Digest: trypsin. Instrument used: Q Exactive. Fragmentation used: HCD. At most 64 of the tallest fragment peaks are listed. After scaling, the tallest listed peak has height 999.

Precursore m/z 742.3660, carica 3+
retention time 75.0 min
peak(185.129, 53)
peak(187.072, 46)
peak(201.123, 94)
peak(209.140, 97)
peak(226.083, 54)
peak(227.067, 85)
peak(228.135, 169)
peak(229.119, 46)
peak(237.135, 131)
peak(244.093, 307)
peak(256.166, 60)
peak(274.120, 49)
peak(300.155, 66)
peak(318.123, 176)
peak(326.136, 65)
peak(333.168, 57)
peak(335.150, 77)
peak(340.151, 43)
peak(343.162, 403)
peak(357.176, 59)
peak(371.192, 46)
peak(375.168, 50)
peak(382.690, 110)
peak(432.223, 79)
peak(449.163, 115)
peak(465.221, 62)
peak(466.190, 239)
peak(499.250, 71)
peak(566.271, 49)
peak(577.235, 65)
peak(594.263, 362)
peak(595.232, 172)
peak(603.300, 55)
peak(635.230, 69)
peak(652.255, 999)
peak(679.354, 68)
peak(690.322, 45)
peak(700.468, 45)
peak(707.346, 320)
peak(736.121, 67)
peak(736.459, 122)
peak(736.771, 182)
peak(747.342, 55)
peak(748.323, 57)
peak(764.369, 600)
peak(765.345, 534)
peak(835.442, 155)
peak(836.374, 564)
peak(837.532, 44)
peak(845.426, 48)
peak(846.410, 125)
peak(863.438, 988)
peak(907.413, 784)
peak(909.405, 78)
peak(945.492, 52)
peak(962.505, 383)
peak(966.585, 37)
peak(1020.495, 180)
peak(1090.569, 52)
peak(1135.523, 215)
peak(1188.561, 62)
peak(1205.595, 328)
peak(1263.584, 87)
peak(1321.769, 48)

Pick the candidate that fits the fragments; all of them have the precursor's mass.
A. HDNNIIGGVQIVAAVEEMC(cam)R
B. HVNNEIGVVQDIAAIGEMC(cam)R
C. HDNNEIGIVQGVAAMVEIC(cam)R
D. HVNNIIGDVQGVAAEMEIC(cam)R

B, sequence HVNNEIGVVQDIAAIGEMC(cam)R. Count the b and y ions that match: 7 for A, 22 for B, 1 for C and 9 for D.

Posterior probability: 99%
Peak assignments: 652.255 = y5, 863.438 = b8, 907.413 = y8, 764.369 = b7, 836.374 = y7, 765.345 = y6, 343.162 = internal VQD, 962.505 = b9, 594.263 = b5, 1205.595 = b11, 707.346 = b6, 244.093 = internal NE, 466.190 = y3, 1135.523 = y10, 1020.495 = y9, 318.123 = y2-17, 595.232 = y4, 228.135 = internal VQ, 835.442 = a8, 237.135 = b2, 846.410 = b8-17, 449.163 = y3-17, 382.690 = b7^2+, 209.140 = a2, 201.123 = internal DI-28, 1263.584 = y11, 432.223 = b8^2+, 335.150 = y2, 635.230 = y5-17, 679.354 = a6, 300.155 = internal EIG, 577.235 = b5-17, 465.221 = b4, 1188.561 = b11-17, 256.166 = internal GVV, 357.176 = internal NEI, 333.168 = b3-18, 603.300 = b11^2+, 747.342 = b7-17, 226.083 = internal NE-18, 185.129 = internal IA, 1090.569 = b10, 566.271 = a5, 845.426 = b8-18, 187.072 = internal GE, 229.119 = internal DI, 371.192 = internal DIAA, 690.322 = b6-17